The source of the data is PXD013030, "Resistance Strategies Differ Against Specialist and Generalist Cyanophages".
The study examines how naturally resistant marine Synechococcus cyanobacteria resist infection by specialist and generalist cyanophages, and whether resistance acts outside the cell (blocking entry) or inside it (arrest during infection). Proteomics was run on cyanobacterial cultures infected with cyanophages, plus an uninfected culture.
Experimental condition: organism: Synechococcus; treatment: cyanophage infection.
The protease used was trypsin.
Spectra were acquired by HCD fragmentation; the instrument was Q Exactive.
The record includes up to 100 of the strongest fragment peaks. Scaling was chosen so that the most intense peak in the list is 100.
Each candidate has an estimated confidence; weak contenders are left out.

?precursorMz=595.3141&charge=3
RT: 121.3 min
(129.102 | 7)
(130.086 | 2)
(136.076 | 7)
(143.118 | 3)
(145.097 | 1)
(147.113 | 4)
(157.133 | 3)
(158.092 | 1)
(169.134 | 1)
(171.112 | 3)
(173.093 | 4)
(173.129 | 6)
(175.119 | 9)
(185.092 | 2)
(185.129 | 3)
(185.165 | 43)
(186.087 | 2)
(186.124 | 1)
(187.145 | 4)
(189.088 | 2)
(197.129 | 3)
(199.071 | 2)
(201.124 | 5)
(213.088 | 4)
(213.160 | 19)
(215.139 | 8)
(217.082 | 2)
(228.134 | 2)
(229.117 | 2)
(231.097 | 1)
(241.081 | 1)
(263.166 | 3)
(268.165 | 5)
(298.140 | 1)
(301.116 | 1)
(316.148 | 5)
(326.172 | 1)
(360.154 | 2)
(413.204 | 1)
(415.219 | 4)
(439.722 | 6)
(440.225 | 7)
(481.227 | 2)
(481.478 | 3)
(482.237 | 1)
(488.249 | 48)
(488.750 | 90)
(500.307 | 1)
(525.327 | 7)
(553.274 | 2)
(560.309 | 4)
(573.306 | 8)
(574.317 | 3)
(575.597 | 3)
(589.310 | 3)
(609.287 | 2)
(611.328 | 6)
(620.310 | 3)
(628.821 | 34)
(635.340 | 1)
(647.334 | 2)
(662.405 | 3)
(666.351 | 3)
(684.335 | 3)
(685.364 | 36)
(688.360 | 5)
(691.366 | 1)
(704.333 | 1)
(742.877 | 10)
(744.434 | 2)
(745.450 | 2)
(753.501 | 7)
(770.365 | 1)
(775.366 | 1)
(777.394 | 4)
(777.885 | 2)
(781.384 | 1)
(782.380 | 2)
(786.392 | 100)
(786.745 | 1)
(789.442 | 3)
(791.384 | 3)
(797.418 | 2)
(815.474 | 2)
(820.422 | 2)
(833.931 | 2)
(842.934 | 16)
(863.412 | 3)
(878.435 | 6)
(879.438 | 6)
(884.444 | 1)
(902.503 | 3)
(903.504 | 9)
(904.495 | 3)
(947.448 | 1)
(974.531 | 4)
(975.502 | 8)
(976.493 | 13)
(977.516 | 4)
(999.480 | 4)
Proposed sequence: VLSDLPSRLDDQAQAR
Match probability: 90%
Alternative assignments: none close
Chemical formula: C74H126N24O27 | Precursor error: -1.1 ppm | Share of listed intensity explained: 46% | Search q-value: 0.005 | Neutral mass: 1782.920 Da | Order not shown by the fragments: P6-D11, Q12-A15
Marked peaks:
y(1): 175.119
y(5): 573.306
y(11)++: 628.821
y(12)++: 685.364
y(13)++: 742.877
y(14)++: 786.392
y(15)++: 842.934
b(2): 213.160
b(4): 415.219
y(1)-NH3: 158.092
y(11)-NH3++: 620.310
y(14)-H2O++: 777.394
y(14)-NH3++: 777.885
y(15)-H2O++: 833.931
a(2): 185.165
prec-H2O+++: 589.310
internal-LS-CO: 173.129
internal-PS: 185.092
internal-LS: 201.124
internal-DL: 229.117
internal-LSD-H2O: 298.140
internal-LSD: 316.148
internal-DLP: 326.172
internal-SDLP: 413.204
internal-PSRLDD: 684.335